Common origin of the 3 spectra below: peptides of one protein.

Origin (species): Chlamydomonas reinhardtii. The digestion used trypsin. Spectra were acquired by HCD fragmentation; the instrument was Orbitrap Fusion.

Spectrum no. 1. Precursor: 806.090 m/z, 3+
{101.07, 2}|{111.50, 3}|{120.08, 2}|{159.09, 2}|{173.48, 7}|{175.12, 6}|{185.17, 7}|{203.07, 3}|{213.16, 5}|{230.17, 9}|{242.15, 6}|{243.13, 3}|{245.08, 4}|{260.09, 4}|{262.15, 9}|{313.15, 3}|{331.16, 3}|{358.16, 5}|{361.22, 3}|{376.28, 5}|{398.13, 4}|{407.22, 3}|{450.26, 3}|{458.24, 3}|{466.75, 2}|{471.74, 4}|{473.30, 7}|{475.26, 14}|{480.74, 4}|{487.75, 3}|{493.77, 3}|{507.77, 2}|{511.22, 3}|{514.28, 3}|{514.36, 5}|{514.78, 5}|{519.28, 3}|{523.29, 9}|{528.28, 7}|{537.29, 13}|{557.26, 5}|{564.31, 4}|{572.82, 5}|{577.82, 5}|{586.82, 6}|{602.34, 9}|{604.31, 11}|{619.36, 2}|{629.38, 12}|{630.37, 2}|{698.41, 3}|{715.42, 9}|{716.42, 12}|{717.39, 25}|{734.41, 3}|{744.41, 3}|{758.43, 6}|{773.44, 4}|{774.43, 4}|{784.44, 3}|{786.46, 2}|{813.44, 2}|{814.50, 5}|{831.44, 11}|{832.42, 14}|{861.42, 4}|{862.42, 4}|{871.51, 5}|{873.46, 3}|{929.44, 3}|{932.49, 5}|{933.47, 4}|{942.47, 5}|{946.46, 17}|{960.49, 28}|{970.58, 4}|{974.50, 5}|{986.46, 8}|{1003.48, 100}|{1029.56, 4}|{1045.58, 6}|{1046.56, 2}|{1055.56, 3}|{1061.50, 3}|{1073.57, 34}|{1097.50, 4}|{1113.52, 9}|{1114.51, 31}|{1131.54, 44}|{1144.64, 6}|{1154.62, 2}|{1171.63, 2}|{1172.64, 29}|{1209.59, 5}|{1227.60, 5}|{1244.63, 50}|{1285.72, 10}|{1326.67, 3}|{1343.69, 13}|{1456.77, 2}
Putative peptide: SDGVK[TMT6plex]DELVLQGNDLENVSR
Certainty: 0.99
Competing matches: none found
Fragment matches: 101.07 [imm. Q], 175.12 [y1], 185.17 [internal LV-CO], 203.07 [b2], 213.16 [internal LV], 230.17 [tag ion], 242.15 [internal LQ], 243.13 [internal EL], 245.08 [internal DE], 260.09 [b3], 262.15 [y2], 358.16 [internal DEL], 361.22 [y3], 407.22 [b6-H2O²⁺], 458.24 [y4-NH3], 471.74 [b7-H2O²⁺], 473.30 [internal K[TMT6plex]D], 475.26 [y4], 480.74 [b7²⁺], 514.36 [internal GVK[TMT6plex]], 528.28 [b8-H2O²⁺], 537.29 [b8²⁺], 557.26 [y10-H2O²⁺], 577.82 [b9-H2O²⁺], 586.82 [b9²⁺], 602.34 [internal K[TMT6plex]DE], 604.31 [y5], 629.38 [internal DGVK[TMT6plex]], 698.41 [b5-H2O], 715.42 [internal K[TMT6plex]DEL], 716.42 [b5], 717.39 [y6], 831.44 [b6], 832.42 [y7], 929.44 [y8-NH3], 932.49 [a7], 942.47 [b7-H2O], 946.46 [y8], 960.49 [b7], 986.46 [y9-NH3], 1003.48 [y9], 1029.56 [y16²⁺], 1045.58 [a8], 1055.56 [b8-H2O], 1073.57 [b8], 1113.52 [y10-H2O], 1114.51 [y10-NH3], 1131.54 [y10], 1144.64 [a9], 1154.62 [b9-H2O], 1172.64 [b9], 1227.60 [y11-NH3], 1244.63 [y11], 1285.72 [b10], 1326.67 [y12-NH3], 1343.69 [y12], 1456.77 [y13]

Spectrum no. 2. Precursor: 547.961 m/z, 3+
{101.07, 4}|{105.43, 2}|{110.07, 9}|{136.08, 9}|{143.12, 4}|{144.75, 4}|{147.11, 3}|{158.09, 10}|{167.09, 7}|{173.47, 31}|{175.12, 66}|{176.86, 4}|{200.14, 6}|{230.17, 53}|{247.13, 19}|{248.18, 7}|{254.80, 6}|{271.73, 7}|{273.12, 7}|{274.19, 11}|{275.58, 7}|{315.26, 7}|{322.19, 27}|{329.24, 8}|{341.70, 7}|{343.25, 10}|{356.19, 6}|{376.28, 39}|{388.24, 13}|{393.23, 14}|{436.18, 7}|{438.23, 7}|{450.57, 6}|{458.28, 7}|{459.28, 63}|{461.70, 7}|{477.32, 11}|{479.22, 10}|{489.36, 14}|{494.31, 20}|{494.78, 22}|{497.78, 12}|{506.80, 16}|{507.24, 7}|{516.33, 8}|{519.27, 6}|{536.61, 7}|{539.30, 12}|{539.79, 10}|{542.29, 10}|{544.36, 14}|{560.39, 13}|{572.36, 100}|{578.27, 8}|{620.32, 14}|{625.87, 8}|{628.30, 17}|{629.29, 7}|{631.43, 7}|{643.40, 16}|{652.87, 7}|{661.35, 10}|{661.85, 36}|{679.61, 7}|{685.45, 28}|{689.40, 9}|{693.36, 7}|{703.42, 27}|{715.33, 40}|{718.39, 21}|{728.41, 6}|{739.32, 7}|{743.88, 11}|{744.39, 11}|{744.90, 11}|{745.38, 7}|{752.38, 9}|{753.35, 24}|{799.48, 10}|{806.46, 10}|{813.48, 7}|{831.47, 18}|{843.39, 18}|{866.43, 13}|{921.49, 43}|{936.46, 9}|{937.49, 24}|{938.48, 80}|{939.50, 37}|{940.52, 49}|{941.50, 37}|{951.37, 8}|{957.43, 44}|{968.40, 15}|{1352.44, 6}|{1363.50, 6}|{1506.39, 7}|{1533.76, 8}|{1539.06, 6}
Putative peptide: [TMT6plex]-SAALINQSC[Carbamidomethyl]H[Carbamidomethyl]VR
Certainty: 0.90
Competing matches: none found
Fragment matches: 101.07 [imm. Q], 110.07 [imm. H], 158.09 [y1-NH3], 175.12 [y1], 230.17 [tag ion], 274.19 [y2], 356.19 [internal INQ], 388.24 [b2], 459.28 [b3], 479.22 [y7²⁺], 542.29 [p-NH3³⁺], 572.36 [b4], 628.30 [y4], 715.33 [y5], 799.48 [b6], 843.39 [y6], 957.43 [y7]

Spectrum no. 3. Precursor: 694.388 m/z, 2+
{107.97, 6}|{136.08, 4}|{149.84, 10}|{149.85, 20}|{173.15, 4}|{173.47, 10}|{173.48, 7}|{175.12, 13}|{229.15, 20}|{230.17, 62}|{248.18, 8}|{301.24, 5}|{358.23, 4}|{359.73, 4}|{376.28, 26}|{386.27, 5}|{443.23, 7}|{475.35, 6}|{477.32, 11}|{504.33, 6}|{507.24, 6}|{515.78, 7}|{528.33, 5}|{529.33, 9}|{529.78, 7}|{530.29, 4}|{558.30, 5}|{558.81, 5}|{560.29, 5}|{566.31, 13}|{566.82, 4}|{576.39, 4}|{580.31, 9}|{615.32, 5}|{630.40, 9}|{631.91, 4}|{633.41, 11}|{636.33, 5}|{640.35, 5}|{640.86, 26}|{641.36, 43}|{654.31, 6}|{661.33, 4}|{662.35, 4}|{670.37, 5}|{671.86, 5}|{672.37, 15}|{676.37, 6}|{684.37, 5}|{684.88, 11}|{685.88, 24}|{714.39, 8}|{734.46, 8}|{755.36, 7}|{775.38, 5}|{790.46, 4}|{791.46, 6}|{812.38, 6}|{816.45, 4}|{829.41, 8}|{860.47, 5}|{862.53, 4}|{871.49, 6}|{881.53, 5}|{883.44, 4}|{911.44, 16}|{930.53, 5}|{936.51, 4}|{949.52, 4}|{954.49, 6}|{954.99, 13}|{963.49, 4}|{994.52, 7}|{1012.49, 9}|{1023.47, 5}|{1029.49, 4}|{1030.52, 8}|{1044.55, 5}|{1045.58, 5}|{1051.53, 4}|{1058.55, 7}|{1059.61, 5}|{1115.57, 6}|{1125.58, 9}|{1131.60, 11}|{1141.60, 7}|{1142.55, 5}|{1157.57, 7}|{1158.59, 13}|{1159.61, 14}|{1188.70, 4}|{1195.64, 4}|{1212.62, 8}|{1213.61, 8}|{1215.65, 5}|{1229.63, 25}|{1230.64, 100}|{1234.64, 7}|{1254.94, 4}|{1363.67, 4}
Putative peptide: [TMT6plex]-NM[Dioxidation]FTGVTK[TMT6plex]
Certainty: 0.90
Competing matches: none found
Fragment matches: 230.17 [tag ion], 376.28 [y1], 477.32 [y2], 507.24 [b2], 576.39 [y3], 633.41 [y4], 654.31 [b3], 685.88 [p-NH3²⁺], 734.46 [y5], 755.36 [b4], 812.38 [b5], 881.53 [y6], 911.44 [b6], 1012.49 [b7], 1044.55 [y7]

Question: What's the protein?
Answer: Large ribosomal subunit protein uL6 alpha-beta domain-containing protein (CHLRE_12g494050v5, A8JDP4).

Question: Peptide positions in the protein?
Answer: NMFTGVTK (80-87), SDGVKDELVLQGNDLENVSR (138-157), SAALINQSCHVR (158-169).

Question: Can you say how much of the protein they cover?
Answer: Together they cover 40 out of 191 residues (21%).